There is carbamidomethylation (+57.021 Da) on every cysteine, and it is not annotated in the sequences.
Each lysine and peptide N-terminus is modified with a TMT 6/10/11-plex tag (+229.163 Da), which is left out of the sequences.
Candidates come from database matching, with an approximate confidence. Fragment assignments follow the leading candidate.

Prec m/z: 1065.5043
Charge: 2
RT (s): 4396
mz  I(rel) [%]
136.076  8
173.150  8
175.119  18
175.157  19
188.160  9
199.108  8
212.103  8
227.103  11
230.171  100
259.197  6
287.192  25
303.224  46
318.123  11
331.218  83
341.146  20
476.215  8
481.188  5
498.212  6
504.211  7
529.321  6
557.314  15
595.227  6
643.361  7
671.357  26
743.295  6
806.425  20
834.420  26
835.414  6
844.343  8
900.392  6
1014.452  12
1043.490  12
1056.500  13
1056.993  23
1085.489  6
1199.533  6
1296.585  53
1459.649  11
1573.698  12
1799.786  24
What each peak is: 175.119: y1 | 498.212: y3 | 743.295: y5 | 844.343: y6 | 1014.452: y8 | 1085.489: y9 | 1199.533: y10 | 1296.585: y11 | 1459.649: y12 | 1573.698: y13 | 1799.786: y15 | 900.392: y15²⁺ | 331.218: b1 | 557.314: b3 | 671.357: b4 | 834.420: b5 | 318.123: y2-NH3 | 481.188: y3-NH3 | 595.227: y4-NH3 | 303.224: a1 | 529.321: a3 | 643.361: a4 | 806.425: a5 | 1056.500: p-H2O²⁺ | 1056.993: p-NH3²⁺ | 199.108: internal-PE-CO | 212.103: internal-PN | 227.103: internal-PE | 341.146: internal-PEN | 504.211: internal-PENY | 136.076: imm(Y) | 230.171: whole tag
First choice: TPENYPNAGLTMNYCR
Confidence: 99%
Formula: C88[13C]4H141N24[15N]O29S2
Monoisotopic mass: 2128.9873 Da
Share of listed intensity explained: 87%
Backbone bonds with an ion: 11 of 15
Protein's organism: Bos taurus
Precursor neutral mass: 2128.994 Da

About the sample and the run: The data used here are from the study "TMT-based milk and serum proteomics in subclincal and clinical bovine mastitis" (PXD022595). Origin (species): Bos taurus. Sample conditions: material: serum. For digestion, trypsin was used. Mass spectrometer used: Q Exactive.